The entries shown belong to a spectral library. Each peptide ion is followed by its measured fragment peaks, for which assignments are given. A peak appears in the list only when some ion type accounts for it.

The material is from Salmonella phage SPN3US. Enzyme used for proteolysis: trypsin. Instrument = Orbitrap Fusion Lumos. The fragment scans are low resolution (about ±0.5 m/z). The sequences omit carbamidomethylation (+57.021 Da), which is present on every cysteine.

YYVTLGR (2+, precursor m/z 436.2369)
158.17;263 <y1-NH3+>
175.20;974 <y1+>
232.22;504 <y2+>
299.19;6855 <a2+>
327.17;1821 <b2+>
345.33;1069 <y3+>
429.39;385 <y4-NH3+>
446.32;4585 <y4+>
447.26;196 <y4+ 13C>
545.34;10000 <y5+>
546.31;557 <y5+ 13C>
708.42;3000 <y6+>
709.37;265 <y6+ 13C>
Match probability: 99%